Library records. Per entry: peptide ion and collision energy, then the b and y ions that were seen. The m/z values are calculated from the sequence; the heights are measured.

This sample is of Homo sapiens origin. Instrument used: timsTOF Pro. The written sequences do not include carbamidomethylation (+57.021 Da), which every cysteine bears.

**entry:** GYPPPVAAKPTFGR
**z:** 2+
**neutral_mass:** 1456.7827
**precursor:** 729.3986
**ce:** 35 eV
M/Z,INTENSITY,annotation
318.145,721,b(3)
415.198,986,b(4)
577.309,923,y(5)
611.319,152,b(6)
682.356,114,b(7)
705.404,228,y(6)
776.441,126,y(7)
847.478,480,y(8)
946.547,190,y(9)
1043.600,645,y(10)
1140.652,999,y(11)
1237.705,114,y(12)

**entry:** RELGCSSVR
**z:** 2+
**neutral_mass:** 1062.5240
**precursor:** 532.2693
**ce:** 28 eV
M/Z,INTENSITY,annotation
456.257,642,b(4)
608.282,171,y(5)
616.287,642,b(5)
665.304,999,y(6)
703.319,257,b(6)
778.388,300,y(7)
790.351,271,b(7)
889.420,143,b(8)
907.430,342,y(8)

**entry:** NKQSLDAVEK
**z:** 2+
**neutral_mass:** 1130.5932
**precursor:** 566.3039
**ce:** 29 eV
M/Z,INTENSITY,annotation
243.145,833,b(2)
276.155,969,y(2)
371.204,394,b(3)
375.224,848,y(3)
446.261,999,y(4)
561.288,560,y(5)
674.372,833,y(6)
686.347,984,b(6)
757.384,288,b(7)
761.404,560,y(7)
856.452,560,b(8)
889.463,166,y(8)
985.495,379,b(9)

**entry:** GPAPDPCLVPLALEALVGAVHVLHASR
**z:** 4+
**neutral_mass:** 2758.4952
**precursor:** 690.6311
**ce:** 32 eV
M/Z,INTENSITY,annotation
333.188,329,y(3)
410.233,873,y(7)++
438.198,822,b(5)
459.767,696,y(8)++
470.247,873,y(4)
523.796,696,y(10)++
535.251,582,b(6)
573.331,240,y(11)++
583.331,847,y(5)
629.873,493,y(12)++
665.391,936,y(13)++
682.399,316,y(6)
695.282,721,b(7)
729.912,480,y(14)++
786.454,594,y(15)++
808.366,999,b(8)
819.458,809,y(7)
821.973,594,y(16)++
878.515,771,y(17)++
907.434,809,b(9)
918.527,126,y(8)
927.041,847,y(18)++
989.564,759,y(9)
1046.585,835,y(10)
1117.571,354,b(11)
1145.635,455,b(23)++
1145.654,164,y(11)
1188.608,114,b(12)
1258.738,240,y(12)
1301.692,278,b(13)
1329.775,114,y(13)

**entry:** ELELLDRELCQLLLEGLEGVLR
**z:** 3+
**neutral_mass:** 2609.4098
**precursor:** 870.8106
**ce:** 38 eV
M/Z,INTENSITY,annotation
288.203,468,y(2)
372.177,578,b(3)
444.293,921,y(4)
493.287,749,y(9)++
573.336,593,y(5)
686.420,421,y(6)
700.348,999,b(11)++
743.441,671,y(7)
756.890,749,b(12)++
869.974,921,b(14)++
871.479,812,y(15)++
872.484,749,y(8)
985.568,952,y(9)
1007.044,765,y(17)++
1111.599,578,b(9)
1184.649,500,y(20)++
1211.736,312,y(11)
1625.857,765,b(13)

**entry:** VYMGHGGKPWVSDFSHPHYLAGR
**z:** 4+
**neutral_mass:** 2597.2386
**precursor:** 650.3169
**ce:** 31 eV
M/Z,INTENSITY,annotation
263.139,638,b(2)
303.178,304,y(3)
358.696,657,y(6)++
407.222,733,y(7)++
416.262,314,y(4)
464.229,704,b(9)++
475.751,371,y(8)++
579.325,999,y(5)
588.260,276,b(5)
592.802,685,y(10)++
650.315,599,y(11)++
650.319,885,b(12)++
693.831,695,y(12)++
702.303,504,b(7)
707.832,295,b(13)++
716.384,752,y(6)
743.365,190,y(13)++
781.366,533,b(14)++
813.437,342,y(7)
830.398,428,b(8)
836.405,799,y(14)++
884.931,333,y(15)++
948.979,457,y(16)++
977.490,419,y(17)++
1006.000,181,y(18)++
1037.528,466,y(9)
1168.561,380,y(21)++
1386.655,400,y(12)

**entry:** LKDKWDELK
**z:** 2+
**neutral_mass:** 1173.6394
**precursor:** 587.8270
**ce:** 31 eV
M/Z,INTENSITY,annotation
242.186,609,b(2)
260.197,457,y(2)
357.213,980,b(3)
389.239,333,y(3)
485.308,599,b(4)
504.266,86,y(4)
671.388,171,b(5)
690.346,124,y(5)
786.414,86,b(6)
818.441,999,y(6)
915.457,837,b(7)
933.468,504,y(7)
1028.541,780,b(8)
1061.563,181,y(8)

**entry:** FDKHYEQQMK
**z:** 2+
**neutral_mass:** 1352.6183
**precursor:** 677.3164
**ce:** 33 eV
M/Z,INTENSITY,annotation
691.320,485,b(5)
826.376,999,y(6)
948.421,913,b(7)
963.435,457,y(7)
1076.480,828,b(8)
1207.520,442,b(9)

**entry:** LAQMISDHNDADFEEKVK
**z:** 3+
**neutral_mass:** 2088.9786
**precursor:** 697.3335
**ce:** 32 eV
M/Z,INTENSITY,annotation
444.228,986,b(4)
503.319,156,y(4)
632.361,130,y(5)
644.344,130,b(6)
723.828,791,y(12)++
767.344,558,y(13)++
823.886,532,y(14)++
889.407,869,y(15)++
894.457,454,y(7)
953.436,999,y(16)++
965.494,480,y(8)
972.444,973,b(17)++
988.955,649,y(17)++
1080.521,428,y(9)